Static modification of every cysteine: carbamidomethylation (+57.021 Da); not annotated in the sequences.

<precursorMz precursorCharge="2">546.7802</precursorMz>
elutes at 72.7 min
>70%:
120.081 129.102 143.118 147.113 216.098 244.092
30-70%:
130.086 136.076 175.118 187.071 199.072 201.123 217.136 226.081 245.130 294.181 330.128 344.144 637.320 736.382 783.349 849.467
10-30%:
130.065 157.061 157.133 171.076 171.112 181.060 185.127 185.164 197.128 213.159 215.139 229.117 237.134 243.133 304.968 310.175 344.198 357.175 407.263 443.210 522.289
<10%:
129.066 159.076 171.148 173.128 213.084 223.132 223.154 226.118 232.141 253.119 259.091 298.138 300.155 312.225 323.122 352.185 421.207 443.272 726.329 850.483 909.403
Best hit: NELVDDLFK
P(correct): 99%
PTMs: none; Calculated monoisotopic mass: 1091.5499 Da; Matched intensity: 59%; Protein's organism: Mus musculus; Measured neutral mass: 1091.546 Da; Specificity: one end was not made by the enzyme
Identified fragments: 147.113 (y1); 294.181 (y2); 407.263 (y3); 522.289 (y4); 637.320 (y5); 736.382 (y6); 849.467 (y7); 244.092 (b2); 357.175 (b3); 129.102 (y1-H2O); 130.086 (y1-NH3); 226.081 (b2-H2O); 216.098 (a2); 185.164 (LV-CO internal); 201.123 (DL-CO internal); 213.159 (LV internal); 215.139 (EL-CO internal); 229.117 (DL internal); 243.133 (EL internal); 330.128 (VDD internal); 344.144 (DDL internal); 443.210 (LVDD internal); 120.081 (F immonium)

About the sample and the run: Sample source (organism): Mus musculus. The sample: material: male germ cells; time: round spermatids; fraction: fraction 1. The protease used was trypsin. Run on Q Exactive HF, fragmented with HCD.